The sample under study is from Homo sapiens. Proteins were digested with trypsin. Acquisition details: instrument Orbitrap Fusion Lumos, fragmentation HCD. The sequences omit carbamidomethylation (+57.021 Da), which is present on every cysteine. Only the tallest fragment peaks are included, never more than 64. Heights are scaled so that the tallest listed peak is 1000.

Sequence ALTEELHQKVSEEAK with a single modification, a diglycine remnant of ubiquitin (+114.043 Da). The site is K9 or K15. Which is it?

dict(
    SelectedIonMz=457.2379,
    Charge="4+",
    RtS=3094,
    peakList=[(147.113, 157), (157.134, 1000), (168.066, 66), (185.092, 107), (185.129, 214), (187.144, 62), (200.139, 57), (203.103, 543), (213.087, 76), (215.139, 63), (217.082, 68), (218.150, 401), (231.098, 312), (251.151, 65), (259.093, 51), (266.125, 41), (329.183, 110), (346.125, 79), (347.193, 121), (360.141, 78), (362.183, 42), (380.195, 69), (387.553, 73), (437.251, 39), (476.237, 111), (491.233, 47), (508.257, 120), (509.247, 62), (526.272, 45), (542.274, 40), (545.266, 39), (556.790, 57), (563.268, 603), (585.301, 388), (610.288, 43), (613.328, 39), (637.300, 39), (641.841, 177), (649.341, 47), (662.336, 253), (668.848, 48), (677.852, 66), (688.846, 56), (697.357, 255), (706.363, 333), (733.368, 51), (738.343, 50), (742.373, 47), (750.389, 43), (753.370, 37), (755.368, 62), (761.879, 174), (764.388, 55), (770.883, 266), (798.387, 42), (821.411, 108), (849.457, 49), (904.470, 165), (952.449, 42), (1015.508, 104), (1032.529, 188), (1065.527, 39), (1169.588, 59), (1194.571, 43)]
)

The peptide is ALTEELHQK[GG]VSEEAK, with the modification on K9. The observation of y2 at 218.150, y5 at 563.268 and y6 at 662.336 is consistent with K9 and inconsistent with K15.

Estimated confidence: 99%
Ions assigned:
147.113: y1
157.134: a2
185.129: b2
187.144: int LT-CO
200.139: y2-H2O
203.103: int TE-CO
213.087: int TE-H2O
215.139: int LT
217.082: int SE
218.150: y2
231.098: int TE
251.151: int LH
259.093: int EE
266.125: int HQ
329.183: y3-H2O
346.125: int SEE
347.193: y3
360.141: int TEE
362.183: int ELH-H2O
380.195: int ELH
476.237: y4
508.257: y8-NH3^2
563.268: y5
585.301: y9^2
641.841: y10^2
662.336: y6
697.357: y11-H2O^2
706.363: y11^2
761.879: y12-H2O^2
770.883: y12^2
821.411: y13^2
904.470: y7
1015.508: y8-NH3
1032.529: y8
1169.588: y9